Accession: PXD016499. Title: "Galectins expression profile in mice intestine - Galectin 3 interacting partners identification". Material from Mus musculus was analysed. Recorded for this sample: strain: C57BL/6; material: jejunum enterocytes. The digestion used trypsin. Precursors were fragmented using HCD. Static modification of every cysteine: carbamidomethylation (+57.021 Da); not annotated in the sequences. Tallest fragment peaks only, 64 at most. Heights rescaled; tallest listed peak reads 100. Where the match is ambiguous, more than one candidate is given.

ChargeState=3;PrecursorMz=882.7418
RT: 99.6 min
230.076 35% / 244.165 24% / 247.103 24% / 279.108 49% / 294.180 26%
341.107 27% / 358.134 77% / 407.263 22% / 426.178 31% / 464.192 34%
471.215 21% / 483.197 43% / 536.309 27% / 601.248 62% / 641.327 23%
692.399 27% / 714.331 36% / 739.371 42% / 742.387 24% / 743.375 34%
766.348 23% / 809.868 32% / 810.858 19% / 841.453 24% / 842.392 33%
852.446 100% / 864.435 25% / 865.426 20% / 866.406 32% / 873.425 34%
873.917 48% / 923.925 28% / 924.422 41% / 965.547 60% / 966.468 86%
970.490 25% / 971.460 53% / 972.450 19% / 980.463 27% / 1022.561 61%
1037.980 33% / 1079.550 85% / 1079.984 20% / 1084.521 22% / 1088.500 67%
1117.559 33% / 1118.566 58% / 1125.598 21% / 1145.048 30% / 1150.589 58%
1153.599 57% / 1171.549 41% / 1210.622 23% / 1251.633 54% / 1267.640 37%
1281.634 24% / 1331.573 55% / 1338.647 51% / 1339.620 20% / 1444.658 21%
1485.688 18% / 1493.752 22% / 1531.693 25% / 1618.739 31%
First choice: DNQLTDLDLSSLCSLEQLHCER [0.99]
Mods: only the fixed ones
Molecular formula: C107H176N32O42S2
Calculated monoisotopic mass: 2645.2061 Da
Precursor error: -1.0 ppm
Matched intensity: 38%
Backbone bonds with an ion: 17 of 21
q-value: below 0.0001
Organism: Mus musculus
Annotation:
230.076 35% b2 / 244.165 24% n/a / 247.103 24% n/a / 279.108 49% n/a / 294.180 26% n/a
341.107 27% b3-NH3 / 358.134 77% b3 / 407.263 22% n/a / 426.178 31% n/a / 464.192 34% y3
471.215 21% b4 / 483.197 43% n/a / 536.309 27% n/a / 601.248 62% y4 / 641.327 23% n/a
692.399 27% n/a / 714.331 36% y5 / 739.371 42% n/a / 742.387 24% n/a / 743.375 34% n/a
766.348 23% y12++ / 809.868 32% y13++ / 810.858 19% n/a / 841.453 24% n/a / 842.392 33% y6
852.446 100% n/a / 864.435 25% n/a / 865.426 20% n/a / 866.406 32% y14++ / 873.425 34% n/a
873.917 48% n/a / 923.925 28% y15++ / 924.422 41% y15++ M+1 / 965.547 60% n/a / 966.468 86% n/a
970.490 25% n/a / 971.460 53% y16-H2O++ / 972.450 19% n/a / 980.463 27% y16++ / 1022.561 61% n/a
1037.980 33% y17++ / 1079.550 85% n/a / 1079.984 20% y18-NH3++ / 1084.521 22% y8 / 1088.500 67% y18++
1117.559 33% n/a / 1118.566 58% n/a / 1125.598 21% n/a / 1145.048 30% y19++ / 1150.589 58% n/a
1153.599 57% n/a / 1171.549 41% y9 / 1210.622 23% n/a / 1251.633 54% n/a / 1267.640 37% n/a
1281.634 24% n/a / 1331.573 55% y10 / 1338.647 51% n/a / 1339.620 20% n/a / 1444.658 21% y11
1485.688 18% n/a / 1493.752 22% n/a / 1531.693 25% y12 / 1618.739 31% y13